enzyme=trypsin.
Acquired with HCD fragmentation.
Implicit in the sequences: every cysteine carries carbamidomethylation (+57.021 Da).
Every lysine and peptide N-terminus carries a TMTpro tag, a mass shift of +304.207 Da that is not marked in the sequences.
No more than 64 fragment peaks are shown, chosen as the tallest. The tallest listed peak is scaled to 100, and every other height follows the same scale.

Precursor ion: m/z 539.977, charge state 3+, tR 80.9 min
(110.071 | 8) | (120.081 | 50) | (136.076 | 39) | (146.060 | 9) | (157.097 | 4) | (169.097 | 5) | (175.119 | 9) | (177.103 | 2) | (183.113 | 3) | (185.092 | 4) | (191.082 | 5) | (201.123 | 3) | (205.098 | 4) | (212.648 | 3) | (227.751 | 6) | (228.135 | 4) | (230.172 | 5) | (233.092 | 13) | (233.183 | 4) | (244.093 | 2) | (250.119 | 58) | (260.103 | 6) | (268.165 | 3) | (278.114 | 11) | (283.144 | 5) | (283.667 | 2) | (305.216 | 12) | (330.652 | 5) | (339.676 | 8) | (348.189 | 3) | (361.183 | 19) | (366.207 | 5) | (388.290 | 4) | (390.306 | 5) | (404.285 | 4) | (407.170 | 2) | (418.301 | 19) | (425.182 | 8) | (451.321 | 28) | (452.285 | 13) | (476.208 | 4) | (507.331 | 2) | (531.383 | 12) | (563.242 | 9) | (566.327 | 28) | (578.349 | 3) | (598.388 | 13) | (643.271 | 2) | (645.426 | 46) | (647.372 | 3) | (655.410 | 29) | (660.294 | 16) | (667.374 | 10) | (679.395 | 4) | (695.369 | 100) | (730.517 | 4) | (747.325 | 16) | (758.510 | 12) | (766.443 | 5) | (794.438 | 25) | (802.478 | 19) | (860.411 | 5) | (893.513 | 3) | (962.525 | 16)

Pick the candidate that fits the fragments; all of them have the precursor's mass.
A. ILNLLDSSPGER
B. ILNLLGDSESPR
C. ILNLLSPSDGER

It is C, ILNLLSPSDGER. Matches (b and y ions) = 8 for A, 7 for B and 12 for C.

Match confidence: 99%
Assigned peaks:
y1	175.119
whole tag	305.216
y6 2+	330.652
y3	361.183
a1	390.306
b1	418.301
y4	476.208
b2	531.383
y5	563.242
y6-NH3	643.271
b3	645.426
y6	660.294
a4	730.517
y7	747.325
b4	758.510
y8	860.411